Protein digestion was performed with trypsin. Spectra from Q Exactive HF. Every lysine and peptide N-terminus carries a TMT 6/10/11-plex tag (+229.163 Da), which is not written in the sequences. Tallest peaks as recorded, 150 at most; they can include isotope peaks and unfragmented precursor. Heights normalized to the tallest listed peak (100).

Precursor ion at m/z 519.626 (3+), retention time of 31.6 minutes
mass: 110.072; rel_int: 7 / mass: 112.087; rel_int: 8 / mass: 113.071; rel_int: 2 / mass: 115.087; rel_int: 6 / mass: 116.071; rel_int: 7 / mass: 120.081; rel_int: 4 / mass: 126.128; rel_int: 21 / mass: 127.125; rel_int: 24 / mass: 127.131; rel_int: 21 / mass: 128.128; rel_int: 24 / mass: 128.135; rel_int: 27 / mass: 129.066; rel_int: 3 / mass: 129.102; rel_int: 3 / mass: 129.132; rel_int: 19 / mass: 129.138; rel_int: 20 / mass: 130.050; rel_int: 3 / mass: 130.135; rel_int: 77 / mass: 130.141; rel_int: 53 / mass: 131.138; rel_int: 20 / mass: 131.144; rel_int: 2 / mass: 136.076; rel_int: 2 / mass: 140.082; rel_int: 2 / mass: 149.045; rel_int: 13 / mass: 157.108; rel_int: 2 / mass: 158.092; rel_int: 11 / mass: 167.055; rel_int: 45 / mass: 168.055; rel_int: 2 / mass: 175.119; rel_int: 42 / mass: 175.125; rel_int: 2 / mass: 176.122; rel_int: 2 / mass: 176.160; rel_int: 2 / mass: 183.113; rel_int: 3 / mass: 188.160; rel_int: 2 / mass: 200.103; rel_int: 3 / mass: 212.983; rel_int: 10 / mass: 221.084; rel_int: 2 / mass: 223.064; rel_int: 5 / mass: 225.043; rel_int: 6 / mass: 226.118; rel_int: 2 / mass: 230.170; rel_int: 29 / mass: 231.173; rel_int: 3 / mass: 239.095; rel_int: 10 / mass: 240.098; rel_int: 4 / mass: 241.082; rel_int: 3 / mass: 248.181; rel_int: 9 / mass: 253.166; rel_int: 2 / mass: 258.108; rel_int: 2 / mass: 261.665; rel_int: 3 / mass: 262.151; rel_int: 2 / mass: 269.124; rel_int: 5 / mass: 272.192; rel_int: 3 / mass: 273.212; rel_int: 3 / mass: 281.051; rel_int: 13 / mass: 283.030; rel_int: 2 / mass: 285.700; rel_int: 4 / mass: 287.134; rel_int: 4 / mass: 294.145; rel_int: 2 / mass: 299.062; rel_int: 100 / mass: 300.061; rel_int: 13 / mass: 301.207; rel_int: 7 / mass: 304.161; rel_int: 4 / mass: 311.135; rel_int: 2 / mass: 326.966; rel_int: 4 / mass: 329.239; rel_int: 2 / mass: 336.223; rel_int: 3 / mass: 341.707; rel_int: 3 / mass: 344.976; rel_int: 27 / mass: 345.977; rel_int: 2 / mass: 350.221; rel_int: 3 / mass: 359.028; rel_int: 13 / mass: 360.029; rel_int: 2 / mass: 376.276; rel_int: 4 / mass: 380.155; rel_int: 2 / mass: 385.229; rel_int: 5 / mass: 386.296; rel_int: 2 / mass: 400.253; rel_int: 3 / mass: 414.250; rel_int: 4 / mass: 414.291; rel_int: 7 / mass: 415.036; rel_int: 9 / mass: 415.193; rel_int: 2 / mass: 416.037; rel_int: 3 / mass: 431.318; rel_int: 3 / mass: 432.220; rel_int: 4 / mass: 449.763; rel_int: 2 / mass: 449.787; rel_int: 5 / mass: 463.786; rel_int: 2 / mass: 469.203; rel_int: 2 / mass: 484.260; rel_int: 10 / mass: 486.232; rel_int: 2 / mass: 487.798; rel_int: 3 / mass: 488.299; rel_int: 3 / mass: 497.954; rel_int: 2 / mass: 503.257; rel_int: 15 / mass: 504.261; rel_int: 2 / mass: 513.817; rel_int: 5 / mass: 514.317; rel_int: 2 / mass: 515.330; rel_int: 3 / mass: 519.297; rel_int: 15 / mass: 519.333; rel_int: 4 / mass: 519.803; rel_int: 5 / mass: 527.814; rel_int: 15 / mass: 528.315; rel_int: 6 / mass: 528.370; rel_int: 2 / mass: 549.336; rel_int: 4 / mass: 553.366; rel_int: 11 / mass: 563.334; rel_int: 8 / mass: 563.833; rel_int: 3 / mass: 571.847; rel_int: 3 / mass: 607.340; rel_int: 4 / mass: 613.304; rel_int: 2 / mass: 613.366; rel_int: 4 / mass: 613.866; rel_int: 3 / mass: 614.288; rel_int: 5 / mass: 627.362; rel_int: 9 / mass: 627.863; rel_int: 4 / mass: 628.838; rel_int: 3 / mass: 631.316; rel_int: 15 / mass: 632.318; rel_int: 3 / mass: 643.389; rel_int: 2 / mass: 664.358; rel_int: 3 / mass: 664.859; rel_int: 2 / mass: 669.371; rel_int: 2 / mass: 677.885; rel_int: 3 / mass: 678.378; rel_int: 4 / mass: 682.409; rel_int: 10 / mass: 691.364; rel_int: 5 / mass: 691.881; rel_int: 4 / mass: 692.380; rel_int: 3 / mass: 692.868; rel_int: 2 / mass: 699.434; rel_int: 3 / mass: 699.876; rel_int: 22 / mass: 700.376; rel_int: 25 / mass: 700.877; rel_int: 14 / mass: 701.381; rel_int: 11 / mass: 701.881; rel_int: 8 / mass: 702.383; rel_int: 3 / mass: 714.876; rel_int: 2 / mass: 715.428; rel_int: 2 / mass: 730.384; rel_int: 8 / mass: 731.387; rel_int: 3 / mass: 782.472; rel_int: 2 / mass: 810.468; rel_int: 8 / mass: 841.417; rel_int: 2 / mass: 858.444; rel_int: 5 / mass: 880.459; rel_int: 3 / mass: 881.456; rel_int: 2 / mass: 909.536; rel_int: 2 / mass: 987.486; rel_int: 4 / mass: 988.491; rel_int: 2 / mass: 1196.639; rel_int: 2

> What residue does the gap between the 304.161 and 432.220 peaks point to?
The gap amounts to 128.059; the matching residue is glutamine (Q) at residue mass 128.059.

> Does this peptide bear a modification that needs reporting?
None.

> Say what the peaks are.
175.119 y1, 304.161 y2, 432.220 y3, 503.257 y4, 631.316 y5, 730.384 y6, 858.444 y7, 987.486 y8, 628.838 y10++, 301.207 b1, 414.291 b2, 285.700 b3++, 699.434 b4, 350.221 b4++, 414.250 b5++, 463.786 b6++, 527.814 b7++, 563.334 b8++, 627.362 b9++, 691.881 b10++, 157.108 y1-H2O, 158.092 y1-NH3, 287.134 y2-NH3, 415.193 y3-NH3, 486.232 y4-NH3, 613.304 y5-H2O, 614.288 y5-NH3, 841.417 y7-NH3, 553.366 b3-NH3, 682.409 b4-NH3, 341.707 b4-NH3++, 810.468 b5-NH3, 909.536 b6-NH3, 273.212 a1, 386.296 a2, 112.087 imm(R-NH3), 230.170 cleaved tag, 126.128 reporter, 127.125 reporter, 127.131 reporter, 128.128 reporter, 128.135 reporter, 129.132 reporter, 129.138 reporter, 130.135 reporter, 130.141 reporter, 131.138 reporter, 131.144 reporter, 176.122 y1 isotope, 231.173 cleaved tag isotope, 504.261 y4 isotope, 528.315 b7++ isotope, 563.833 b8++ isotope, 627.863 b9++ isotope, 632.318 y5 isotope, 692.380 b10++ isotope, 731.387 y6 isotope, 988.491 y8 isotope

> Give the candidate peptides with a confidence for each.
1. ALREQVQAQER | 0.99

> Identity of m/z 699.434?
The signal at m/z 699.434 is annotated b4: the first 4 residues (ALRE), charge 1+.

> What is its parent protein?
Coronin (CORO6, A0A9L0SJM1), residues 621 to 631.

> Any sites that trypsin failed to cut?
Cleavage was missed after R3, for a total of 1.

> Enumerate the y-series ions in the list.
y1, y2, y3, y4, y5, y6, y7, y8 and y10.